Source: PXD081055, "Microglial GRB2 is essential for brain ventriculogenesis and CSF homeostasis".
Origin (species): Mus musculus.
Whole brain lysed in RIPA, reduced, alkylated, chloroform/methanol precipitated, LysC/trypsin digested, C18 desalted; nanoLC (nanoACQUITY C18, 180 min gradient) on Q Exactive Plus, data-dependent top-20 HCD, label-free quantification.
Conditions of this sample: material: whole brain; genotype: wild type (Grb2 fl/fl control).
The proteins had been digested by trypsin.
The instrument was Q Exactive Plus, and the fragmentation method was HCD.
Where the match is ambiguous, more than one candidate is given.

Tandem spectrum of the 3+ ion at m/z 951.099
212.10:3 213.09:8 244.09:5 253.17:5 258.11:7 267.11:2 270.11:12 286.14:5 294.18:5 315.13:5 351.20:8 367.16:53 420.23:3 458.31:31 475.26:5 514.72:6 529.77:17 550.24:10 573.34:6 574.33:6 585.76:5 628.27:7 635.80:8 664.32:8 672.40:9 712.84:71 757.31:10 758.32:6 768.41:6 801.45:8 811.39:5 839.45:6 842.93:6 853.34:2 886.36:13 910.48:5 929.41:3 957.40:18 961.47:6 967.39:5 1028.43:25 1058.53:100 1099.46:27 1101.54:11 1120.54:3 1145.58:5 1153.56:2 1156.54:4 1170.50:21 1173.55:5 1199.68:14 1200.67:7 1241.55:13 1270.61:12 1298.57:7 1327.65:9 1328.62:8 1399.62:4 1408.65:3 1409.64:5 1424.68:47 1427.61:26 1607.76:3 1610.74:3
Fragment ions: 458.31: y4, 573.34: y5, 672.40: y6, 801.45: y7, 961.47: y8, 1058.53: y9, 529.77: y9++, 1173.55: y10, 1270.61: y11, 635.80: y11++, 1327.65: y12, 664.32: y12++, 1424.68: y13, 712.84: y13++, 1610.74: y15, 628.27: b5, 757.31: b6, 886.36: b7, 957.40: b8, 1028.43: b9, 514.72: b9++, 1099.46: b10, 550.24: b10++, 1170.50: b11, 585.76: b11++, 1241.55: b12, 1298.57: b13, 1427.61: b14, 1156.54: y10-NH3, 213.09: int(PD), 258.11: int(AGE), 267.11: int(EH), 270.11: int(GPD), 286.14: int(DGL), 367.16: int(PGPD)
Call: FVDEHEEAAAAAGEPGPDPC[+57.0215]EVDGLLR
Estimated confidence: confident, 99%
Monoisotopic mass: 2850.2767 Da | Share of listed intensity explained: 80% | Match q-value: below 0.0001 | Organism: Mus musculus | Neutral mass: 2850.275 Da | Order not fixed by the main ion series: F1-H5, G24-R27